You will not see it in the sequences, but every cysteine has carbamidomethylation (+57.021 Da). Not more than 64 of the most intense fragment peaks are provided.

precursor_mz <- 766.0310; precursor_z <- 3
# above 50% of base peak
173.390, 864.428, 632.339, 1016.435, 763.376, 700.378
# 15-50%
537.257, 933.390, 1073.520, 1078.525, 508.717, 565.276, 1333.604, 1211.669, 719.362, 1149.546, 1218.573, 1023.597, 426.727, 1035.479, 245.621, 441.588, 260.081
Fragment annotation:
* 632.339 = y(6)
* 763.376 = y(7)
* 864.428 = y(8)
* 1078.525 = y(10)
* 1149.546 = y(11)
* 933.390 = b(8)
* 1218.573 = b(11)
* 1333.604 = b(12)
* 1016.435 = b(9)-H2O
* 508.717 = b(9)-H2O++
ID: [-17.0265]-QHPSEEEITLADVTMGVTEAR (90%)
Molecular formula: C96H154N26O37S
Calculated mass: 2295.0689 Da
Error: +1.0 ppm
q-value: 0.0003
Protein: Orc1-like AAA ATPase domain-containing protein (FEAC_20330, A0A0D8FSQ2)
Protein positions: 263-283
Residues the ladder does not order: Q1-I8, T9-L10, G16-R21

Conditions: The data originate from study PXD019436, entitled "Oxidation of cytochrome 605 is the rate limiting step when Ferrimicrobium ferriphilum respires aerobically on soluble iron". Derived from Ferrimicrobium acidiphilum DSM 19497. Sample conditions: run type: fraction series; strain: DSM 19497; material: cells; fraction: basic reverse phase fraction 07. Proteolytic enzyme: trypsin. Instrument: Orbitrap Fusion; fragmentation: HCD.